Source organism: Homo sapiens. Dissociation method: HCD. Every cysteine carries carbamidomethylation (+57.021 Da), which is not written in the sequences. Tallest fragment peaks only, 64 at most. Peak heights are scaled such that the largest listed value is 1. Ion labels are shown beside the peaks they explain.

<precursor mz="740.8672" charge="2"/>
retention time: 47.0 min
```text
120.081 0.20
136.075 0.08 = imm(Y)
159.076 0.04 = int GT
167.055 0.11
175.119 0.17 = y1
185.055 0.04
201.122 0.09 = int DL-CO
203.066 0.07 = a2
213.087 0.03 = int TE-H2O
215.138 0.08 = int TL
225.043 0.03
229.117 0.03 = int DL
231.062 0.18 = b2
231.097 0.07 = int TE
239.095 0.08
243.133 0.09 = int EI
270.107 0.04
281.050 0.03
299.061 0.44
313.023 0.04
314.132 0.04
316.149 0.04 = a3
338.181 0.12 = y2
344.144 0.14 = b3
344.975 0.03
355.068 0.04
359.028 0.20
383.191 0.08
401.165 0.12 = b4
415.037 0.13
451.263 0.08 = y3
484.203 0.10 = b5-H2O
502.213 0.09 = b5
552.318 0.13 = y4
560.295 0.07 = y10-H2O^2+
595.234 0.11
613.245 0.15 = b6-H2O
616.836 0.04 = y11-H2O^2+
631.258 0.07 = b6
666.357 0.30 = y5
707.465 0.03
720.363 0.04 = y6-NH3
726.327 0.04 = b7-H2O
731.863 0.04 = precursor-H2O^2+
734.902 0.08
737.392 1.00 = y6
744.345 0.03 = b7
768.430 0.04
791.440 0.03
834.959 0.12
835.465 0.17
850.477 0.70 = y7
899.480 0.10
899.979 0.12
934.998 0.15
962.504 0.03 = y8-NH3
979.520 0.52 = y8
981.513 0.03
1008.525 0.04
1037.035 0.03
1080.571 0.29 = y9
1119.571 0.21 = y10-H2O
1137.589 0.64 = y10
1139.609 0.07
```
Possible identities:
  DDLGTEIANTLYR (very high)
Modified residues: none | Chemical formula: C63H101N17O24 | Theoretical neutral mass: 1479.7205 Da | Mass error: -0.5 ppm | Intensity explained: 69% | Backbone bonds with an ion: 11 of 12 | Protein match: Exosome complex component RRP42 (EXOSC7, Q15024) | Species: Homo sapiens | Measured neutral mass: 1479.720 Da | Order taken from the database: none